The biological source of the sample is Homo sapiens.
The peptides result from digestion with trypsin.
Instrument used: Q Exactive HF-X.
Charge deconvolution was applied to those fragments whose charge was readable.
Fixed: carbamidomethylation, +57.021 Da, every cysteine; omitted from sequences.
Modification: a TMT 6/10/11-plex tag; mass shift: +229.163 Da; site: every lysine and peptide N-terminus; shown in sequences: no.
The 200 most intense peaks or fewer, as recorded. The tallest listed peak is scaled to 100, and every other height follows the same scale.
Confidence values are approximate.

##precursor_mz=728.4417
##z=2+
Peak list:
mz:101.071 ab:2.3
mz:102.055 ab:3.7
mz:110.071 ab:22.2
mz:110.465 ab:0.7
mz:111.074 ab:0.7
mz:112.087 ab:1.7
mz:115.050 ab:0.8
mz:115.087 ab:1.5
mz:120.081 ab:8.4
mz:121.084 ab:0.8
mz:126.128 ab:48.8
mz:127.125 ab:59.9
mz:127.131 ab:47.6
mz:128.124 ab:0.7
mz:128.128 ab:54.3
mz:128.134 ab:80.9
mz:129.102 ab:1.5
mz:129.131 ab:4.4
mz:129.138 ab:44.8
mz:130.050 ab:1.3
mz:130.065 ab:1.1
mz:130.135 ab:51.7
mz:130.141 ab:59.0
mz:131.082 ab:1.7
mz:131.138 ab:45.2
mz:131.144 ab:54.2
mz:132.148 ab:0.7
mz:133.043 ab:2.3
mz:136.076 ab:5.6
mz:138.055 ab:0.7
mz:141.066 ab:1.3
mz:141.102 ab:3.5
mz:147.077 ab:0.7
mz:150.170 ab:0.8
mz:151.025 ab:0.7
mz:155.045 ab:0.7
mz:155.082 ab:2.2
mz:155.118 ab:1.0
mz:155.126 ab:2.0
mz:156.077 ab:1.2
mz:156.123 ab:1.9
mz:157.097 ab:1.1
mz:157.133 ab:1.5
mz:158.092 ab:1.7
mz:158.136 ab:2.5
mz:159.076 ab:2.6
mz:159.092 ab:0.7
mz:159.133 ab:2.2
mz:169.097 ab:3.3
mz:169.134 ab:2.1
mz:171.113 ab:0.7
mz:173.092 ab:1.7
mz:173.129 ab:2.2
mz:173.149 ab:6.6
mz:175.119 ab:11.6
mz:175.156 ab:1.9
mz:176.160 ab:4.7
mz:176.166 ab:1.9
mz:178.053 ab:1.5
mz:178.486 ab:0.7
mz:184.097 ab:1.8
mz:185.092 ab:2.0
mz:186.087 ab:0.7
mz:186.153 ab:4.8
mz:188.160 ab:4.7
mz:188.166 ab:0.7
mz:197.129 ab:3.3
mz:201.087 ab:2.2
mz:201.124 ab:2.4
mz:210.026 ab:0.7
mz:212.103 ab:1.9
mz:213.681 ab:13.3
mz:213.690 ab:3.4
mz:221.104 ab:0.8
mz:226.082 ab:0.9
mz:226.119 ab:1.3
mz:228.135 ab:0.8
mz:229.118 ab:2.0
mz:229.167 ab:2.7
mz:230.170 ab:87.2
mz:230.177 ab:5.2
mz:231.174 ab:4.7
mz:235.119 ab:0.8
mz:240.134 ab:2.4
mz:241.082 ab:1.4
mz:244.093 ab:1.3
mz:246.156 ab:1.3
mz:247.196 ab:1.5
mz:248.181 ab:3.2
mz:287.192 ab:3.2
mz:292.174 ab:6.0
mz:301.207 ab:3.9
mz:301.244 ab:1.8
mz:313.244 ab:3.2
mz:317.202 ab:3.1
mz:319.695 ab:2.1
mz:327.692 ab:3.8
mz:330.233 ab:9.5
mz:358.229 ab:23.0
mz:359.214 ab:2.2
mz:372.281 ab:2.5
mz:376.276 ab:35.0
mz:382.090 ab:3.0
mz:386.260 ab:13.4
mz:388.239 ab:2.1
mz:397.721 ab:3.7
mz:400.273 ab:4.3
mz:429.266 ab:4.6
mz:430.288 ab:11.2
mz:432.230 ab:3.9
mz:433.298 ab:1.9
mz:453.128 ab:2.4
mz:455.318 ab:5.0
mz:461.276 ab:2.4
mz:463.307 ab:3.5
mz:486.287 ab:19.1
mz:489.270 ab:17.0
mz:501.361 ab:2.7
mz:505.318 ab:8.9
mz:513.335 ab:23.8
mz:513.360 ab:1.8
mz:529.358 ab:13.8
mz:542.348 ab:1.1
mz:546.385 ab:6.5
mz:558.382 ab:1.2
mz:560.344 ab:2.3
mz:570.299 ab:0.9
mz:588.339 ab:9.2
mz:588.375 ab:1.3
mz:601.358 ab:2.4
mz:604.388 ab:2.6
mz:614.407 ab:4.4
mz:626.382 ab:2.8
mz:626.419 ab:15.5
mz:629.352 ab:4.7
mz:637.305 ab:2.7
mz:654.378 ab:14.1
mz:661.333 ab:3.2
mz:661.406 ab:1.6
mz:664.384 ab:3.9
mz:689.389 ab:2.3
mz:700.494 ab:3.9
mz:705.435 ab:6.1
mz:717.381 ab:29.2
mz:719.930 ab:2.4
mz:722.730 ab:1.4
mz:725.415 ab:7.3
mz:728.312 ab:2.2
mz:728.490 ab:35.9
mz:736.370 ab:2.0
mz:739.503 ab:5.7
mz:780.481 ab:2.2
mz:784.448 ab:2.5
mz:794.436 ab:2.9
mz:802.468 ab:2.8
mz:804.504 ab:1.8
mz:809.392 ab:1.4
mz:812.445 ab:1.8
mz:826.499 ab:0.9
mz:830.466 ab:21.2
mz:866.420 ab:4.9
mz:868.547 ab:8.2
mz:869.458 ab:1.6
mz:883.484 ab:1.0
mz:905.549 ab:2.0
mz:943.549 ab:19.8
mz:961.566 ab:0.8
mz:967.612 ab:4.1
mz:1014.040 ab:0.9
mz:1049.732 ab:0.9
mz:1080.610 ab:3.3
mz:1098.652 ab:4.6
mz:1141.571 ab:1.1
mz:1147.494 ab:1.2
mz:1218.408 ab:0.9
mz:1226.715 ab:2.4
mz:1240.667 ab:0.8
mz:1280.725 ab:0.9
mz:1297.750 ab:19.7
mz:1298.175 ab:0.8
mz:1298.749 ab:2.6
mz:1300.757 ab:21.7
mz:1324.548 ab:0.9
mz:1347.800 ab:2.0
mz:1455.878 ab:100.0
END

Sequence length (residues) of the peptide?
Its length is 8 residues.

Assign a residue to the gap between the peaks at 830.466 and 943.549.
The step is 113.083; leucine or isoleucine (L/I) has residue mass 113.084 and matches it.

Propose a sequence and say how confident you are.
QMVEILHK, probability 99%

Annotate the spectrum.
immonium Q at 101.071, immonium E at 102.055, immonium H at 110.071, immonium H 13C at 111.074, reporter at 126.128, reporter at 127.125, reporter at 127.131, reporter at 128.124, reporter at 128.128, reporter at 128.134, reporter at 129.131, reporter at 129.138, reporter at 130.135, reporter at 130.141, reporter at 131.138, reporter at 131.144, reporter 13C at 132.148, cleaved tag at 230.170, cleaved tag 13C at 231.174, a1 at 330.233, b1 at 358.229, y1 at 376.276, a2 at 461.276, b2 at 489.270, y2 at 513.335, a3 at 560.344, b3 at 588.339, y3 at 626.419, a4 at 689.389, b4 at 717.381, precursor-17^2 at 719.930, y4 at 739.503, a5 at 802.468, b5 at 830.466, y5 at 868.547, b6 at 943.549, y6 at 967.612, b7 at 1080.610, y7 at 1098.652, precursor at 1455.878

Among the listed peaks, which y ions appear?
y1, y2, y3, y4, y5, y6 and y7.

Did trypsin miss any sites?
None present.

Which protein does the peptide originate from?
Glutaredoxin-3 (GLRX3, O76003), residues 164 to 171.

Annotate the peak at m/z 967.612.
What appears at m/z 967.612 is y6, namely the last 6 residues (VEILHK), charge 1+.